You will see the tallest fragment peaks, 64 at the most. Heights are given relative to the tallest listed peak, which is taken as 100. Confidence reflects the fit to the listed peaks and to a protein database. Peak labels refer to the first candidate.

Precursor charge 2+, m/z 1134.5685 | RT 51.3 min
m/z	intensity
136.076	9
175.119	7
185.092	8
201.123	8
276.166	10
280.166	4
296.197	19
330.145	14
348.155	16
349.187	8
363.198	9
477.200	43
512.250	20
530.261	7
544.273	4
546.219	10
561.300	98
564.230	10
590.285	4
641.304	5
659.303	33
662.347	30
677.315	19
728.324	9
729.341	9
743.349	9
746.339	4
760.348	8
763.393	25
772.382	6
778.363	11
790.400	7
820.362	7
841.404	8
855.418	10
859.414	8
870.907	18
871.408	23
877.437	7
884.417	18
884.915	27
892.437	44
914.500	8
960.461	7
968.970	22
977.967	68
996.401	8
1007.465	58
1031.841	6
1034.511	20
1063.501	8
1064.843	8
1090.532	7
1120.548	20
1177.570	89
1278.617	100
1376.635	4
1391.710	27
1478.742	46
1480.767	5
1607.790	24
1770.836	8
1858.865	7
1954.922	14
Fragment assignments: 175.119 y1, 276.166 y2, 363.198 y3, 561.300 y5, 662.347 y6, 763.393 y7, 892.437 y8, 1007.465 y9, 1120.548 y10, 1177.570 y11, 1278.617 y12, 1391.710 y13, 1478.742 y14, 1607.790 y15, 1770.836 y16, 1954.922 y18, 977.967 y18++, 1034.511 y19++, 201.123 b2, 790.400 b7, 877.437 b8, 544.273 y5-NH3, 968.970 y18-H2O++, 296.197 b3-H2O, 772.382 b7-H2O, 859.414 b8-H2O, 185.092 internal PS, 330.145 internal PSY-H2O, 348.155 internal PSY, 477.200 internal PSYE, 564.230 internal PSYES, 677.315 internal PSYESL, 136.076 immonium Y
Match: ISLPSYESLTGLDETTPTSTR
Confidence: 99%
Molecular formula: C97H158N24O38 | Calculated monoisotopic mass: 2267.1169 Da | Share of listed intensity explained: 74% | Precursor neutral mass: 2267.122 Da

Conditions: Sample species: Homo sapiens. Fragmentation was carried out by HCD.